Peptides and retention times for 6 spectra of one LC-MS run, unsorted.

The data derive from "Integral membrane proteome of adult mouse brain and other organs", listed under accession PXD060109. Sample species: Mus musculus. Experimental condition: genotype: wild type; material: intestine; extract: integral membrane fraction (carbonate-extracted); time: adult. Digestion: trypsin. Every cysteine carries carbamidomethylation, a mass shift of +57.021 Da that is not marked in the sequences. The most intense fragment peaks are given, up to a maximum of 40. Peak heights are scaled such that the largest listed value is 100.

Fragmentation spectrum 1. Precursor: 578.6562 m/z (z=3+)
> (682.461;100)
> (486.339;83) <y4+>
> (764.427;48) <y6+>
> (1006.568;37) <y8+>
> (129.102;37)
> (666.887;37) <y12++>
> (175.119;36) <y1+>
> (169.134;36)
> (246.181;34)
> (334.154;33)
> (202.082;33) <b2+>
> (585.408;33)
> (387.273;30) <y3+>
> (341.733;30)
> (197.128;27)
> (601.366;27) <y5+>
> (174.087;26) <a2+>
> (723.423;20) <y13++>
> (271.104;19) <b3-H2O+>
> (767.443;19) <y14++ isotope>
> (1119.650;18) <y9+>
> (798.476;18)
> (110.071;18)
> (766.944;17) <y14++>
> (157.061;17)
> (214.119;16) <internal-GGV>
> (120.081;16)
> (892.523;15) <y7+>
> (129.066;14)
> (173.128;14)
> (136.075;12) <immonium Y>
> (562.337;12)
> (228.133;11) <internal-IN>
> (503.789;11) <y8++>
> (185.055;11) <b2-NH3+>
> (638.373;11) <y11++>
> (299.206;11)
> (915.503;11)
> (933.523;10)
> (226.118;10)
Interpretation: NSSLGGVINKYDVVIR, 99%
Elution time: 98.5 minutes

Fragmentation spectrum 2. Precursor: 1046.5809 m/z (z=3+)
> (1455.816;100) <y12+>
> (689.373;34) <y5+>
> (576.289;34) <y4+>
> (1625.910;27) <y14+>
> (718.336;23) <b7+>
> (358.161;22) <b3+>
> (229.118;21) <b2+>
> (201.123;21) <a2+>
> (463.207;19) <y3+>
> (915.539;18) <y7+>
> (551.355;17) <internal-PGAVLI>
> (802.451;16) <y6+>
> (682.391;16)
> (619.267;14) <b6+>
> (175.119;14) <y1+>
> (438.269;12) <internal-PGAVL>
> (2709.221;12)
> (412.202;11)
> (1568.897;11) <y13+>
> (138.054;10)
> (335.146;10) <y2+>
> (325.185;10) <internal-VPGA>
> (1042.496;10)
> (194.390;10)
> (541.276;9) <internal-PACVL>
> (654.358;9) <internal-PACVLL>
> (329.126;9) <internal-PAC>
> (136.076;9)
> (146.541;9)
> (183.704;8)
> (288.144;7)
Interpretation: DLEFGGVPGAVLIMLGLPACVLLLLLQCR, 99%
Elution time: 156.8 minutes

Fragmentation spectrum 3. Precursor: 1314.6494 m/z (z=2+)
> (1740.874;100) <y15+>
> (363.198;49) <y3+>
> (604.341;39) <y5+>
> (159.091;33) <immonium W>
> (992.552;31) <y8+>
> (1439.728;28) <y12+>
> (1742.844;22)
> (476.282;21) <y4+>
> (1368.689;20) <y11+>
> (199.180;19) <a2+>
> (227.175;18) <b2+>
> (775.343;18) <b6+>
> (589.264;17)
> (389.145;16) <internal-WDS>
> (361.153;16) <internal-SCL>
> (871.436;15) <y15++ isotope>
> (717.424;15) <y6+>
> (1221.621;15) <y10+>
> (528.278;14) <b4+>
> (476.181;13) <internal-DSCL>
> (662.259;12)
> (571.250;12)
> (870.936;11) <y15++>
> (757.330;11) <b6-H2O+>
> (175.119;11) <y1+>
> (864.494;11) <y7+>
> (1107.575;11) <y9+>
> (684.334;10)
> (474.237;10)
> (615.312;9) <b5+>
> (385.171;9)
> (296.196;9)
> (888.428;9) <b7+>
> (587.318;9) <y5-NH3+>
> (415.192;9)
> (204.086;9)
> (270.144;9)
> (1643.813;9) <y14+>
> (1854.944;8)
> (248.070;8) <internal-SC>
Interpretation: LIWDSCLPGFAFNDQFIQISTR, 99%
Elution time: 139.9 minutes

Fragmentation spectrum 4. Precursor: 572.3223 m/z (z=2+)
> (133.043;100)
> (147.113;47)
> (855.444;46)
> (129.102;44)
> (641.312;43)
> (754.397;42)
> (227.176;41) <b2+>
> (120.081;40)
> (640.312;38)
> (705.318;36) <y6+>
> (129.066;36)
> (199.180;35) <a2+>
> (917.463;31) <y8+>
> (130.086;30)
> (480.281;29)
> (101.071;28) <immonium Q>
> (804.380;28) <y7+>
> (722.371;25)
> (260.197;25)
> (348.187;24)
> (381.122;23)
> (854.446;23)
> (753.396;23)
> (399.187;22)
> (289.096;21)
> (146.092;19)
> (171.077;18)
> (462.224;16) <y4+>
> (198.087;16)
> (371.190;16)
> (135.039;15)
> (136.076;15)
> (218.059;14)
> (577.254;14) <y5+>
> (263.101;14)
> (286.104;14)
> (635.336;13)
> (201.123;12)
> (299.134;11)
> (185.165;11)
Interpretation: LLLVQDASER, 99%
Probably co-isolated: AGCTLCGYLK, charge 2, m/z 571.77; its peaks: b2+ 129.066, y1+ 147.113, y2+ 260.197, b3+ 289.096, y4+ 480.281, y5+ 640.312, y6+ 753.396
Elution time: 74.9 minutes

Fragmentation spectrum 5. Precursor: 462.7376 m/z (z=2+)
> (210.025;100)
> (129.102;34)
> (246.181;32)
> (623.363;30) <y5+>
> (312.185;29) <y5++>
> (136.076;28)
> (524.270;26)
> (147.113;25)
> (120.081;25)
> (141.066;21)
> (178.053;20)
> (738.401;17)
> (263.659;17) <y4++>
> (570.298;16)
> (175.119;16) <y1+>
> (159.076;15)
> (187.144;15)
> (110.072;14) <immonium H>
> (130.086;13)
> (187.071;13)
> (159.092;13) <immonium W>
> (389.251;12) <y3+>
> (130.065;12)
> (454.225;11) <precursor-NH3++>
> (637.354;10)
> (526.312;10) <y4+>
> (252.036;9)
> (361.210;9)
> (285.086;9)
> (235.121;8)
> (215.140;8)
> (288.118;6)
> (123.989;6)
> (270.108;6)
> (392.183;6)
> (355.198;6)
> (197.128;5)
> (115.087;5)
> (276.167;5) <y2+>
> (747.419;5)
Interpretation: WDPHLTR, 99%
Elution time: 54.6 minutes

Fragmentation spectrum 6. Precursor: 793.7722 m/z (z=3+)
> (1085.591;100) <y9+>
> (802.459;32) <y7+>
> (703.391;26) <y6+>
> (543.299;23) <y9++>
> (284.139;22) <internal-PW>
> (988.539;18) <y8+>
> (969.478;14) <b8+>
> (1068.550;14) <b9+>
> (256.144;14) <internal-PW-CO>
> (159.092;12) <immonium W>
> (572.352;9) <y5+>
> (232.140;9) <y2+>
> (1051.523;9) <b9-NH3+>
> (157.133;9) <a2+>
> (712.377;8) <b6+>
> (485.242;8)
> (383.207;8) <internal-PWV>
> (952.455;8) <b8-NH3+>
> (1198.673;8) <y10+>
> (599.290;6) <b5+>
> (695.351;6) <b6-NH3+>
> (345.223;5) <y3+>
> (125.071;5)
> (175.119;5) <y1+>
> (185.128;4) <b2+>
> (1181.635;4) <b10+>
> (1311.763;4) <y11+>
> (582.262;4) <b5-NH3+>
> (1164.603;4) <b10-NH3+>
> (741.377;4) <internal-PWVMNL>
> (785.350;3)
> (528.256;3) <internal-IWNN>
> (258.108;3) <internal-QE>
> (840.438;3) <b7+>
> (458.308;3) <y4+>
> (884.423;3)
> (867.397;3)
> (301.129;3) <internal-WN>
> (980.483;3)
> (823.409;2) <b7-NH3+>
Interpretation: AIWNNIQEVLLPWVMNLIGR, 99%
Elution time: 152.6 minutes